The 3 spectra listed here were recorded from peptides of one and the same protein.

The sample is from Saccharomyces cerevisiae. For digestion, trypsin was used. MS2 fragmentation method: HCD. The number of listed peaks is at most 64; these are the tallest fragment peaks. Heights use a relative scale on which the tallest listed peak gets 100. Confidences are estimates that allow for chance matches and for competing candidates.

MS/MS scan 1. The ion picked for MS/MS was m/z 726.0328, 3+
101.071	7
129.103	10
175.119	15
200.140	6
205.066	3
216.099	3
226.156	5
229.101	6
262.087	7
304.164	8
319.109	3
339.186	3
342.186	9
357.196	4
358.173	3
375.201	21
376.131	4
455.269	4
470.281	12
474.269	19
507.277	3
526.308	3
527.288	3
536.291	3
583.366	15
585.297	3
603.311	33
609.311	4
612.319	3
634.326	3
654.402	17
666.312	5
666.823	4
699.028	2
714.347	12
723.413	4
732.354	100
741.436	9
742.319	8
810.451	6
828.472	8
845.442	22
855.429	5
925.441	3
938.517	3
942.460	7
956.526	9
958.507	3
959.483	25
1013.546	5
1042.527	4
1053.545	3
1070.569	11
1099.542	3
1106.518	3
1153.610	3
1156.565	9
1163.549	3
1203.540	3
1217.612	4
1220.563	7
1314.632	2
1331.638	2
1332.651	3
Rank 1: KPMIIASSQGGM[+15.9949]NIEEVAER (confidence 99%)
Peak labels:
101.071 → imm Q
175.119 → y1
205.066 → internal-GM[+15.9949]
216.099 → internal-SQ
226.156 → b2
229.101 → internal-PM
262.087 → internal-M[+15.9949]N
304.164 → y2
319.109 → internal-GM[+15.9949]N
339.186 → b3-H2O
342.186 → internal-PMI
357.196 → b3
358.173 → y3-NH3
375.201 → y3
376.131 → internal-GGM[+15.9949]N
455.269 → internal-PMII
470.281 → b4
474.269 → y4
507.277 → b10++
526.308 → internal-PMIIA
583.366 → b5
585.297 → y5-H2O
603.311 → y5
609.311 → b12++
654.402 → b6
714.347 → y6-H2O
732.354 → y6
741.436 → b7
810.451 → b8-H2O
828.472 → b8
845.442 → y7
938.517 → b9-H2O
942.460 → y8-NH3
956.526 → b9
959.483 → y8
1013.546 → b10
1053.545 → b11-NH3
1070.569 → b11
1099.542 → y10-CH4SO
1106.518 → y9
1153.610 → b12-CH4SO
1156.565 → y11-CH4SO
1163.549 → y10
1203.540 → y11-NH3
1217.612 → b12
1220.563 → y11
1314.632 → b13-NH3
1331.638 → b13
1332.651 → b13 M+1

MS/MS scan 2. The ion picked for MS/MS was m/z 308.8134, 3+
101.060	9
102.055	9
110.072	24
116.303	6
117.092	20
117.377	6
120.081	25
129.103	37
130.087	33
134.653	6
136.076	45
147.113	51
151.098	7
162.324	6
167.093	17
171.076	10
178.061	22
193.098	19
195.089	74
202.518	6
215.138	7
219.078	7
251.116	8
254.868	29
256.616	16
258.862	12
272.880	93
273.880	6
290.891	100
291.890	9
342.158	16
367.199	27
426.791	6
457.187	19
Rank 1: GHFDTGYK (confidence 98%)
Peak labels:
110.072 → imm H
120.081 → imm F
129.103 → y1-H2O
130.087 → y1-NH3
136.076 → imm Y
147.113 → y1
167.093 → a2
195.089 → b2
342.158 → b3
367.199 → y3
457.187 → b4

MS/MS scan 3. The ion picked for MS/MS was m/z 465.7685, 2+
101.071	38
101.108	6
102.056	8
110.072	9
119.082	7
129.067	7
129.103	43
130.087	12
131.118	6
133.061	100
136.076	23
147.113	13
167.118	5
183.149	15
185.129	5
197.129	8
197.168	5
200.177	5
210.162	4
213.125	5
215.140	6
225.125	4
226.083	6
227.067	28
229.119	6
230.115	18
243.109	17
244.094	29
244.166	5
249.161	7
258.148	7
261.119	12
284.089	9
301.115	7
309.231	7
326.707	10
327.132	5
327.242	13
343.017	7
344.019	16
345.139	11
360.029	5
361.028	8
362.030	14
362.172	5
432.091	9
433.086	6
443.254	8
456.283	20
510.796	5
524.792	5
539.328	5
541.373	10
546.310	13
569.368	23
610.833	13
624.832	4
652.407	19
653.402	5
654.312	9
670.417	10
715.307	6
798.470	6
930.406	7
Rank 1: KVVELTQN (confidence 99%)
Peak labels:
101.071 → imm Q
101.108 → a1
102.056 → imm E
133.061 → y1
200.177 → a2
210.162 → b2-H2O
243.109 → y2-H2O
244.094 → y2-NH3
261.119 → y2
309.231 → b3-H2O
326.707 → b6-H2O++
327.242 → b3
345.139 → y3-NH3
362.172 → y3
443.254 → internal-VELT
456.283 → b4
541.373 → a5
569.368 → b5
652.407 → b6-H2O
670.417 → b6
798.470 → b7

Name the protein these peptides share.
Succinate--CoA ligase [ADP-forming] subunit beta, mitochondrial (LSC2, P53312).

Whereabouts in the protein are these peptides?
GHFDTGYK (87-94), KPMIIASSQGGMNIEEVAER (157-176), KVVELTQN (420-427).

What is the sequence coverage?
They cover 8% of the protein, 36 of its 427 residues.